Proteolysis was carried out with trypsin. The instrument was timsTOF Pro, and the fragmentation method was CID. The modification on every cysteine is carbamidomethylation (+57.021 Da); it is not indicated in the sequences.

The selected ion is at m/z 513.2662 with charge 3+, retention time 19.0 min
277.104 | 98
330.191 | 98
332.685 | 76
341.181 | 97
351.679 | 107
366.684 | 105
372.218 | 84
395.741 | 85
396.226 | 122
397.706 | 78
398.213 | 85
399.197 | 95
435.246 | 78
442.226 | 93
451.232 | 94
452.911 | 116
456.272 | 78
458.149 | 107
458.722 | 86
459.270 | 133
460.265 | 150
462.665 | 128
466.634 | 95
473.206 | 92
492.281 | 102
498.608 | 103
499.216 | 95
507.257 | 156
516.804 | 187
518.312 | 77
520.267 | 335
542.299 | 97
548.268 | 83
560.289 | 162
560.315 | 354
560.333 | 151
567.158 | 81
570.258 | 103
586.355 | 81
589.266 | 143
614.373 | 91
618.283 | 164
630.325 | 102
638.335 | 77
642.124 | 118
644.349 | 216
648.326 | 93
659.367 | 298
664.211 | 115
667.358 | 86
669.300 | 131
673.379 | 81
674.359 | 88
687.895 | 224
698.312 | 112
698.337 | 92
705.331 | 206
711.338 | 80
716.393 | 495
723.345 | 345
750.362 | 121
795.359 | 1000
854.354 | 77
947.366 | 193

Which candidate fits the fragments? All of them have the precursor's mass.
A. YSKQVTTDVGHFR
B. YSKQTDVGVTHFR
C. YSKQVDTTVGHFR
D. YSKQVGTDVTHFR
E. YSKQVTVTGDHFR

It's B: YSKQTDVGVTHFR. b and y ions with a match: 2 for A, 6 for B, 3 for C, 4 for D and 2 for E.

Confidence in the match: almost certain, 99%
Ions assigned:
560.289 y4
659.367 y5 +V
330.191 y5²⁺
716.393 y6 +G
644.349 y11²⁺
507.257 b4
723.345 b6 +TD
442.226 y3-NH3
705.331 b6-H2O